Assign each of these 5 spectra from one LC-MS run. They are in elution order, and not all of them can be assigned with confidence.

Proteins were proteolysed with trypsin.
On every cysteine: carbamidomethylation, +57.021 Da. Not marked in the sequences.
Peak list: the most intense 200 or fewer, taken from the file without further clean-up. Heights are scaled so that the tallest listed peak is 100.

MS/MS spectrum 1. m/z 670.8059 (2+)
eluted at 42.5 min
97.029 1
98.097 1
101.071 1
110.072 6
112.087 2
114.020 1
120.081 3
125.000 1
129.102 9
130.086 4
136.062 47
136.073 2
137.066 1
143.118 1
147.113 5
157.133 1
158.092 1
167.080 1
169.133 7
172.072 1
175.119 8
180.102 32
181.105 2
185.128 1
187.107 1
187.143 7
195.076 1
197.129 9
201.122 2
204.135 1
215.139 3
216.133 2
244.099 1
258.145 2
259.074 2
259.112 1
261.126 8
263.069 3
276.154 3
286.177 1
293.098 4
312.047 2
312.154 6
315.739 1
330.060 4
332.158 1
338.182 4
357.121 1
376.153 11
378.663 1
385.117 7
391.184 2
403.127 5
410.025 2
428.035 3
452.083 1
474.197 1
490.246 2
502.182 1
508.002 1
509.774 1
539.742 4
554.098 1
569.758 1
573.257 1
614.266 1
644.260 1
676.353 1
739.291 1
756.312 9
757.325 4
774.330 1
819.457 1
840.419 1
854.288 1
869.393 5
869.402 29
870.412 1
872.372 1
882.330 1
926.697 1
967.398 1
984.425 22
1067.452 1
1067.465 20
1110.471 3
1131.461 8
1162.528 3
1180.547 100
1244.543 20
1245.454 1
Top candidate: (pyro)-QM(ox)SGVYSVVDEK (confidence 90%)
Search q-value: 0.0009
Annotated peaks: 101.071 -> immonium Q, 129.102 -> y1-H2O, 130.086 -> y1-NH3, 136.073 -> immonium Y, 147.113 -> y1, 195.076 -> b2-CH4SO, 258.145 -> y2-H2O, 259.074 -> b2, 276.154 -> y2, 385.117 -> b4-H2O, 391.184 -> y3, 403.127 -> b4, 490.246 -> y4, 676.353 -> y6

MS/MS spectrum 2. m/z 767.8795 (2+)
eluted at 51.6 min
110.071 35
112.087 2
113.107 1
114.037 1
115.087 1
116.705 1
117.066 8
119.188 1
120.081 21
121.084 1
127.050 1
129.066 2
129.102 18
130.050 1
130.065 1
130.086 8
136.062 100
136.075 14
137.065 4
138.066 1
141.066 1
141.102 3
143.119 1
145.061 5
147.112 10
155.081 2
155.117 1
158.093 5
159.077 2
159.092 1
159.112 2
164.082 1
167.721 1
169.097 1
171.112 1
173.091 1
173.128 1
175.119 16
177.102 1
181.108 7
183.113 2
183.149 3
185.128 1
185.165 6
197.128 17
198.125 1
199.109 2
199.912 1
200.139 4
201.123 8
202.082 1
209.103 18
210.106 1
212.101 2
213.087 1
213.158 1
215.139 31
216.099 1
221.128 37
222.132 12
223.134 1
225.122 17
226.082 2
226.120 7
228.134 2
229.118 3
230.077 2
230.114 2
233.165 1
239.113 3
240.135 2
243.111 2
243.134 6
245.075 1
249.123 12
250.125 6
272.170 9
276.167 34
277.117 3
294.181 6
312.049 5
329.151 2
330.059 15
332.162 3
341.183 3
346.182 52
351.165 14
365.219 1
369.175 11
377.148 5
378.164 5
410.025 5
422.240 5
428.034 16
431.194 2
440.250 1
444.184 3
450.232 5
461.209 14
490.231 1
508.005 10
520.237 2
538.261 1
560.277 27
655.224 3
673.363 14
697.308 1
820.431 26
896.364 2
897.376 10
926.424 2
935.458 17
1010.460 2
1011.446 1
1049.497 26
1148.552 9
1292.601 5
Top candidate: ELGSVNDFIVDGNR (confidence 99%)
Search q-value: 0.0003
Annotated peaks: 112.087 -> immonium R-NH3, 120.081 -> immonium F, 121.084 -> immonium F M+1, 158.093 -> y1-NH3, 175.119 -> y1, 215.139 -> a2, 225.122 -> b2-H2O, 243.134 -> b2, 329.151 -> y3-NH3, 346.182 -> y3, 369.175 -> b4-H2O, 377.148 -> internal NDF, 444.184 -> y4-NH3, 461.209 -> y4, 490.231 -> internal NDFI, 560.277 -> y5, 673.363 -> y6, 697.308 -> b7-H2O, 820.431 -> y7, 935.458 -> y8, 1049.497 -> y9, 1148.552 -> y10, 1292.601 -> y12

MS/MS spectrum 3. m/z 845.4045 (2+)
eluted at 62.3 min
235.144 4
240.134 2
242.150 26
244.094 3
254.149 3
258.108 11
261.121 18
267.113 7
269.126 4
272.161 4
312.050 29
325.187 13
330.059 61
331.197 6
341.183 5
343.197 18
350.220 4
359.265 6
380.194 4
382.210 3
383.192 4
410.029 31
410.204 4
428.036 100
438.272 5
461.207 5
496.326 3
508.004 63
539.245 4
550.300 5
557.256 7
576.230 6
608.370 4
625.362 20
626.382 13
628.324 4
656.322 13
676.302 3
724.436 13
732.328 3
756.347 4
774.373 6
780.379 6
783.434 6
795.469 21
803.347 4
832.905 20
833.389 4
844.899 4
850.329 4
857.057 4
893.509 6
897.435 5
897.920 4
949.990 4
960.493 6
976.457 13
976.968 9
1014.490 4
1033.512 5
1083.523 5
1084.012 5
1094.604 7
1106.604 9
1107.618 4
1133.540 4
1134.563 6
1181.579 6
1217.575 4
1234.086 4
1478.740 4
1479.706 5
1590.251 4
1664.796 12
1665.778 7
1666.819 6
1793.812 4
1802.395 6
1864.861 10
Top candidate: GAEEGIVVDSEMLVAGN (confidence 90%)
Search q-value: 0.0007
Annotated peaks: 244.094 -> y3-NH3, 258.108 -> b3, 261.121 -> y3, 539.245 -> b6-H2O, 557.256 -> b6, 656.322 -> b7, 803.347 -> y8-NH3, 1133.540 -> y11

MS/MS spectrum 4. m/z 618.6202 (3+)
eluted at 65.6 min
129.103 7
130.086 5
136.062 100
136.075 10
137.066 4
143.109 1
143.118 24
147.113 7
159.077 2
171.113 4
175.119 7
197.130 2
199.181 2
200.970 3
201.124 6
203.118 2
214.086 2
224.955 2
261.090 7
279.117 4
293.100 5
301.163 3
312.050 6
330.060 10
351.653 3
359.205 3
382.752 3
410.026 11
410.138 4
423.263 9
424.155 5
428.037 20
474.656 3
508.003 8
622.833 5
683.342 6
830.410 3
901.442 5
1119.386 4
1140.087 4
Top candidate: AVDFM(ox)ASSQAFMEYLK (confidence 90%)
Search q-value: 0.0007
Annotated peaks: 129.103 -> y1-H2O, 130.086 -> y1-NH3, 136.075 -> immonium Y, 143.118 -> a2, 147.113 -> y1, 171.113 -> b2, 410.138 -> internal DFM(ox), 423.263 -> y3, 424.155 -> internal MEY, 683.342 -> y5, 830.410 -> y6, 901.442 -> y7

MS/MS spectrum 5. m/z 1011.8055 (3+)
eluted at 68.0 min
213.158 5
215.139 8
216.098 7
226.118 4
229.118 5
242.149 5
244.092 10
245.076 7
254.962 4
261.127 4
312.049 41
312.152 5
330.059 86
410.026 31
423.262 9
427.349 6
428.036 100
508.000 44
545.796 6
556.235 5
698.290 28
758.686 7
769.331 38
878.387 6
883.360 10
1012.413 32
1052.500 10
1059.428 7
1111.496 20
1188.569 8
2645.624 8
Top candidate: HMTADAAANEVIDGQATALEELDDEYLK (confidence 60%)
Annotated peaks: 423.262 -> y3, 556.235 -> b11++, 698.290 -> b7, 769.331 -> b8, 883.360 -> b9, 1111.496 -> b11